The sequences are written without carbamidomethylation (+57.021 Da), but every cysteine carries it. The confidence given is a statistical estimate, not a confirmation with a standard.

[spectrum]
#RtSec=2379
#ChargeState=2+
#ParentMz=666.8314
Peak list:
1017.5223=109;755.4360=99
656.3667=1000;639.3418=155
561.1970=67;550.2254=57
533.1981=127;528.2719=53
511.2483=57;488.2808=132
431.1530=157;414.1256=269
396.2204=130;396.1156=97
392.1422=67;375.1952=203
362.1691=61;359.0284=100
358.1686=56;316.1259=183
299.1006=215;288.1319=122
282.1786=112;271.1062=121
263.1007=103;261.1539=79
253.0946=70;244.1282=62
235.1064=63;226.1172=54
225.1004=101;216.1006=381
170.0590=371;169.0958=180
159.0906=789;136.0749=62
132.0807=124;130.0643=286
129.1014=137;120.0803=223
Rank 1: WEDFVPALNNK 50%; alternatively WDEFVPALNNK 25%
Precursor neutral mass: 1331.648 Da
Fragment annotation for the first candidate:
261.1539	y2
375.1952	y3
488.2808	y4
656.3667	y6
755.4360	y7
1017.5223	y9
316.1259	b2
431.1530	b3
129.1014	y1-H2O
244.1282	y2-NH3
358.1686	y3-NH3
639.3418	y6-NH3
288.1319	a2
169.0958	PA internal
235.1064	DF-CO internal
263.1007	DF internal
282.1786	PAL internal
362.1691	DFV internal
392.1422	EDF internal
396.2204	PALN internal
120.0803	immonium F
159.0906	immonium W

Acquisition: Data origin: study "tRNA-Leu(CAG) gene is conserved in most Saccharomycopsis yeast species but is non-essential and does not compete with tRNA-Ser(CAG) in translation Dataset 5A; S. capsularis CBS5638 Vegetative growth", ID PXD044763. Origin (species): Saccharomycopsis capsularis. The study asks whether the tRNA-Leu(CAG) gene retained in Saccharomycopsis yeasts takes part in translation of CUG codons, which are normally read as serine. This dataset holds proteomics of S. capsularis strain CBS5638 grown vegetatively, with peptide fractions and a whole cell lysate analysed to check whether CUG sites are translated as Ser or Leu. Sample details: strain: CBS5638; material: cells; time: 3 days (vegetative growth); medium: YPD agar. Protein digestion was performed with trypsin. For these measurements the instrument was Q Exactive and fragmentation was done by HCD.